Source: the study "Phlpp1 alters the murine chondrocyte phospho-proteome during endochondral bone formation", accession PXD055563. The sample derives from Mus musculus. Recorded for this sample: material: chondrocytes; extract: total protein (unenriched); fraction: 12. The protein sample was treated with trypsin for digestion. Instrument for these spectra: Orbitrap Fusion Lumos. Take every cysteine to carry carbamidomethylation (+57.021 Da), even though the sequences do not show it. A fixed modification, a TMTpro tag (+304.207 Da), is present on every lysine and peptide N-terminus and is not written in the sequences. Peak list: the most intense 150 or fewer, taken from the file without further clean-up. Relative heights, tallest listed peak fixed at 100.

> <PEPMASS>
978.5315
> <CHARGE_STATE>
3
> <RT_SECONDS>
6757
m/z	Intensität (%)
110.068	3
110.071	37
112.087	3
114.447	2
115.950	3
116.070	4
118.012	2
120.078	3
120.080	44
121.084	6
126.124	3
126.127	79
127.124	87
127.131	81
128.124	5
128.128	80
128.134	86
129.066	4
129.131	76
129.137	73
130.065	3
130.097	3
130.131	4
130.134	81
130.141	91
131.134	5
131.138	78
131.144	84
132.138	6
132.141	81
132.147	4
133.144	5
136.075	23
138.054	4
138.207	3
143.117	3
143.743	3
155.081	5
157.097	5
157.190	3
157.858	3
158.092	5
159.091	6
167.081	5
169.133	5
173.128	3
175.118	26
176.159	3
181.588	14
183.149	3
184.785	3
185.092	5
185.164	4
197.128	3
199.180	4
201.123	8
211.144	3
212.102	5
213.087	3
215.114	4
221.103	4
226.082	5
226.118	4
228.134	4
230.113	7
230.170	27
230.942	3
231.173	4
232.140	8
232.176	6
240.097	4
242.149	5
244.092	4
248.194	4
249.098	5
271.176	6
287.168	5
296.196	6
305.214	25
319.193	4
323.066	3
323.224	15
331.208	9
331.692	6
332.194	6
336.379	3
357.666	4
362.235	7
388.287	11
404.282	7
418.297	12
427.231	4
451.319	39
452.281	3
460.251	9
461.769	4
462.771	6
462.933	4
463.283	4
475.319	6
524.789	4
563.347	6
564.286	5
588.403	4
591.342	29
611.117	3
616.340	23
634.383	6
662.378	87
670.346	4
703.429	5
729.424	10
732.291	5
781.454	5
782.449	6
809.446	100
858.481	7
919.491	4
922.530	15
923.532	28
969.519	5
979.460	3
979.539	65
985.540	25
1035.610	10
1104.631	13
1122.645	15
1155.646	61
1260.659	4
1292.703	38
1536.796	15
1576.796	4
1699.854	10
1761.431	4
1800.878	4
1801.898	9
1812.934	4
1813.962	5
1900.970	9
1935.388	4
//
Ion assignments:
y1	175.12
y2	232.14
y3	331.21
y4	460.25
y6	616.34
y7	729.42
y9	985.54
y11	1155.65
y12	1292.70
b1	362.24
b2	463.28
b3	591.34
b4	662.38
b5	809.45
b6	922.53
b7	1035.61
b8	1122.65
y1-NH3	158.09
y2-NH3	215.11
b8-H2O	1104.63
a3	563.35
a4	634.38
a5	781.45
internal GV	157.10
internal LS-CO	173.13
internal LS	201.12
internal TQ-H2O	212.10
internal NE-H2O	226.08
internal TQ	230.11
internal IQ	242.15
internal NE	244.09
internal AFL	332.19
internal GIQQ	427.23
imm(H)	110.07
imm(R-NH3)	112.09
imm(F)	120.08
imm(Y)	136.08
cleaved tag	305.21
reporter	126.12
reporter	126.13
reporter	127.12
reporter	127.13
reporter	128.12
reporter	128.13
reporter	128.13
reporter	129.13
reporter	129.14
reporter	130.13
reporter	130.13
reporter	130.14
reporter	131.13
reporter	131.14
reporter	131.14
reporter	132.14
reporter	132.14
reporter	132.15
reporter	133.14
imm(F) 13C	121.08
Peptide: GTQAFLLSLYNEHGIQQLGVEVGR
Reliability: very high
Lower-ranked matches: none in contention
Mass error: -0.2 ppm
Bond coverage: 17 of 23
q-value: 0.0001
Precursor neutral mass: 2932.573 Da
Order taken from the database: L9-E12, G14-I15, G19-V20